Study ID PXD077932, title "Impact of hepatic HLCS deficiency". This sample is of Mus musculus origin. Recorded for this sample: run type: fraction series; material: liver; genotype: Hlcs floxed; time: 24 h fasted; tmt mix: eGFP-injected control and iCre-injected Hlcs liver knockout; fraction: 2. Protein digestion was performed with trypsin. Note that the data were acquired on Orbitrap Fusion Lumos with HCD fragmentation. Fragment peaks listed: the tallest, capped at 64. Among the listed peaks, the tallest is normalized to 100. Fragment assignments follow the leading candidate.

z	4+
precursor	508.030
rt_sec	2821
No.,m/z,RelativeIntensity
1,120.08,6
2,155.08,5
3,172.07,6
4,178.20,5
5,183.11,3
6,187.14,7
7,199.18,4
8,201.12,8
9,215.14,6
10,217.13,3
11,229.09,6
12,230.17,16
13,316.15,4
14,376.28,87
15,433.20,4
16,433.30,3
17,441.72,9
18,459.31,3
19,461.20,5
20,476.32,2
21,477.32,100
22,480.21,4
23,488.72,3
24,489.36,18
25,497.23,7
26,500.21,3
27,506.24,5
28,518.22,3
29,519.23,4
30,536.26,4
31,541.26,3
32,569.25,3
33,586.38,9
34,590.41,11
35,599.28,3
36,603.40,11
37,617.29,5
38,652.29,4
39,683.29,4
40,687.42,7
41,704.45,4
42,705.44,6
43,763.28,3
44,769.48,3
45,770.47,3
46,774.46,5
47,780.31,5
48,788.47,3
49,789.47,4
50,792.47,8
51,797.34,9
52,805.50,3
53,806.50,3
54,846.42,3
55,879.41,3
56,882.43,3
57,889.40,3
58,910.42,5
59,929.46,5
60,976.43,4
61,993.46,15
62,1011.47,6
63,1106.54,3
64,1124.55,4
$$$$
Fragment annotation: y1 at 376.28, y2 at 477.32, y3 at 590.41, y4 at 705.44, y5 at 792.47, b2 at 172.07, b3 at 229.09, b6 at 536.26, b7 at 683.29, b8 at 797.34, b9 at 910.42, b10 at 1011.47, b10++ at 506.24, b11 at 1124.55, y2-H2O at 459.31, y4-H2O at 687.42, y5-H2O at 774.46, b6-NH3 at 519.23, b8-NH3 at 780.31, b9-CH4SO at 846.42, b10-H2O at 993.46, b10-H2O++ at 497.23, b11-H2O at 1106.54, a9 at 882.43, LS-H2O internal at 183.11, IT-CO internal at 187.14, LS internal at 201.12, IT internal at 215.14, LSD internal at 316.15, tag ion at 230.17
Candidate peptides:
1) NGGLGHM(ox)NITLLSDITK(tmt), 99%
Modified residues: oxidation on M7 and a TMT 6/10/11-plex tag on K17 | Cleavages seen: 13 of 16 | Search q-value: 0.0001 | Observed mass: 2028.091 Da | Residues the ladder does not order: N1-G2, L4-H6